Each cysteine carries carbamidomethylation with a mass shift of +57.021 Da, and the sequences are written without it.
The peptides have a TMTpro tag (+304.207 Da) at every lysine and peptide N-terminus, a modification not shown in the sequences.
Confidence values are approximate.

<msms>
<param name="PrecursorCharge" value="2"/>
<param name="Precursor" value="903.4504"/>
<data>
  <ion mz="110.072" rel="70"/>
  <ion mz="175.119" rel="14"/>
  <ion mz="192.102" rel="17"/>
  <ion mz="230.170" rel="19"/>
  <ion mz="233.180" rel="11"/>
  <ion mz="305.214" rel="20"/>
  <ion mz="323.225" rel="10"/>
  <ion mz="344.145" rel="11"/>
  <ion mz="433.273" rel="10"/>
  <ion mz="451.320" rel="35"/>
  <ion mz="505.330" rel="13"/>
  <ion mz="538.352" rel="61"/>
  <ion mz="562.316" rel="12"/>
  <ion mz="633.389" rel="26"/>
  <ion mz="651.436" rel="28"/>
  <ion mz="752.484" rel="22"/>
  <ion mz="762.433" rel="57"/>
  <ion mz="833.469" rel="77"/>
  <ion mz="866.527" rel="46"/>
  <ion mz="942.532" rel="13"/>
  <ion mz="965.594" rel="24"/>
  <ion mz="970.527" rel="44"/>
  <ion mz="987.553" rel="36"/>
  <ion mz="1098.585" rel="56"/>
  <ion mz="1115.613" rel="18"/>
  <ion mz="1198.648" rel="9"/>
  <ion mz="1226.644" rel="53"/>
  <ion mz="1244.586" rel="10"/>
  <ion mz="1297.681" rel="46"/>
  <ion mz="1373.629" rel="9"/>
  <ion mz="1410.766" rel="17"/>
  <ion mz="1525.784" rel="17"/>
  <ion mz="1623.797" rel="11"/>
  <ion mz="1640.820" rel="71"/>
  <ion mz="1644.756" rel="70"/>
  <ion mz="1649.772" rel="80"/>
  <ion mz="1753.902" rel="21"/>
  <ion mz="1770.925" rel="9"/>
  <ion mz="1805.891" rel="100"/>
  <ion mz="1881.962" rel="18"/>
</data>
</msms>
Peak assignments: precursor (1805.891); b(4) (762.433); a(3) (633.389); whole tag (305.214); y(1) (175.119); b(2) (562.316); y(9) (1244.586); b(1) (433.273); y(10) (1373.629)
Peptide call: QEVTYNVCFWR
Match confidence: strong, 90%
Other contenders: none found
PTMs: only the fixed ones; Molecular formula: C76[13C]7H121N19[15N]2O22S; Precursor error: -1.6 ppm; Intensity explained: 20%; Protein match: Complement C4-like (LOC103061759, A0A9F2R2V8); Residues the ladder does not order: V3-T4, Y5-W10

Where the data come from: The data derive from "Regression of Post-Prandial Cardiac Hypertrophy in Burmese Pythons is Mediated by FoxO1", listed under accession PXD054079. The sample was sourced from Python bivittatus. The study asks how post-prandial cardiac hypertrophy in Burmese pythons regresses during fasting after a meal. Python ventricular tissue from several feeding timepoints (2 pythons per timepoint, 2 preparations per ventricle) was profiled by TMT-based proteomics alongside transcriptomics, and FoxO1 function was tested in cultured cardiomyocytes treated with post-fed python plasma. Sample details: material: heart ventricle tissue; mixed: pooled feeding timepoints (TMT multiplex). The proteins had been digested by trypsin. The instrument used was Q Exactive HF-X. Fragments with a clear isotope pattern were recalculated as singly charged ions.